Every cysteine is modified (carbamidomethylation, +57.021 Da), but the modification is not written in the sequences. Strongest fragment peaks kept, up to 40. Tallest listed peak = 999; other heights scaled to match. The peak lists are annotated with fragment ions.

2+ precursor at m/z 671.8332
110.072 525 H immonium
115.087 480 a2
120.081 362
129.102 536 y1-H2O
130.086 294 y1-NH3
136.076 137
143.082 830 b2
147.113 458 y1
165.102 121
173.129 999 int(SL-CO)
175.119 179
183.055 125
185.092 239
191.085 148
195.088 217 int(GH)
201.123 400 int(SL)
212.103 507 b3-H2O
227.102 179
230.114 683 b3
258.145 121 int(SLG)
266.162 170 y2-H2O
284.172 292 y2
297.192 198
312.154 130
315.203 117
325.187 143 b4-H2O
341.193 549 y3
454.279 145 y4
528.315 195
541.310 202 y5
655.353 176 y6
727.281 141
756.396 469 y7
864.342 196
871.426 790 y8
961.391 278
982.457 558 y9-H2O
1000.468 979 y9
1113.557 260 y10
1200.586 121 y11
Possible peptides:
  AASLEDTNSLGHK, firm, 99%
Formula: C55H91N17O22; Mass error: -0.5 ppm; Explained intensity: 80%; From protein: Pleckstrin homology domain-containing family A member 3 (LOC118267270, A0A2H1VKF6); Position in protein: 102-114; Organism: Spodoptera frugiperda; Neutral mass: 1341.652 Da; Residues the ladder does not order: none

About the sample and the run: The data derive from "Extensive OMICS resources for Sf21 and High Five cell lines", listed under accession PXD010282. Species listed for the study: Spodoptera frugiperda and Trichoplusia ni. The sample: strain: Sf21; material: cells; extract: tryptic peptides, high pH reversed-phase prefractionated; method: MaxQuant Andromeda peak list, HCD FTMS. Peptides were generated by digestion with trypsin. Multiply charged fragments may be listed at their singly charged m/z, since the data were charge-deconvoluted.